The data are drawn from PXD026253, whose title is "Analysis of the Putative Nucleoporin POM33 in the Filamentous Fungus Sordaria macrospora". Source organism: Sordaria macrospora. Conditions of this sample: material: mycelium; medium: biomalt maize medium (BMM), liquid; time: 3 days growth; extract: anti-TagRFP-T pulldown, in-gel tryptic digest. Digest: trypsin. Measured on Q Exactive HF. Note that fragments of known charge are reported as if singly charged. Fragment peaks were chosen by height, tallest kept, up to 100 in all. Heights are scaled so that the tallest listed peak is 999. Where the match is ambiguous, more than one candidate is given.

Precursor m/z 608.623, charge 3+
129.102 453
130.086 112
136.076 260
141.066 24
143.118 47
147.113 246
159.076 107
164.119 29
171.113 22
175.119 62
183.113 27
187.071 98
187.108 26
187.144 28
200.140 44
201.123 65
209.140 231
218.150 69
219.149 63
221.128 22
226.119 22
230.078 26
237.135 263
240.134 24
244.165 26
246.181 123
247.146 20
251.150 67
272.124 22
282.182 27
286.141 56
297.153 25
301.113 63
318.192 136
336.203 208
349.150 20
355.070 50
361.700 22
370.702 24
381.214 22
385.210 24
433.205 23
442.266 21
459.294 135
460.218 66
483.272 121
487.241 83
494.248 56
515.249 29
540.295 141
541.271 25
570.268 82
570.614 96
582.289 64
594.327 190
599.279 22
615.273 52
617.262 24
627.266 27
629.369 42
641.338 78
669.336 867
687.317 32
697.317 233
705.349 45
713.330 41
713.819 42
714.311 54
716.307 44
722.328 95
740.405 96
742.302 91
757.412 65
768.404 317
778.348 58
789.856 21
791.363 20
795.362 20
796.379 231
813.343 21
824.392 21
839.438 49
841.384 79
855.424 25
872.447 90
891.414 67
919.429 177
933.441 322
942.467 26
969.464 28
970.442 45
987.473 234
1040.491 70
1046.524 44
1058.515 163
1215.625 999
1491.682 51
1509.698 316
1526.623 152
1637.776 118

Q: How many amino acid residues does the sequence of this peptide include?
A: The peptide has 16 residues.

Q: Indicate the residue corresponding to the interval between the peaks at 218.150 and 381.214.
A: Gap: 163.064 | Match: tyrosine (Y) | Residue mass: 163.063

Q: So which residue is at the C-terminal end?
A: K = lysine.

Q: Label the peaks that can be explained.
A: y1-H2O at 129.102, y1-NH3 at 130.086, Imm-Y at 136.076, y1 at 147.113, a2 at 159.076, b2 at 187.071, y2-H2O at 200.140, y2-NH3 at 201.123, y2 at 218.150, b3-H2O at 297.153, int DNA at 301.113, int NAY at 349.150, y3 at 381.214, y9-NH3^2+ at 515.249, y5 at 582.289, b6 at 615.273, y6 at 697.317, b13-H2O^2+ at 713.330, b13-NH3^2+ at 713.819, b13^2+ at 722.328, b7 at 778.348, y7 at 796.379, b8 at 891.414, y8 at 933.441, y9 at 1046.524, y13-H2O at 1491.682, y13 at 1509.698, y14 at 1637.776

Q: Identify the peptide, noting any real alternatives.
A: DAKDNAYLHVDSNYAK, 99%

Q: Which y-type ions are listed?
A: y1, y2, y3, y5, y6, y7, y8, y9, y13 and y14.

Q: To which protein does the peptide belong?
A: Major facilitator superfamily (MFS) profile domain-containing protein (SMACR_01480, A0A8S8ZND5), residues 432 to 447.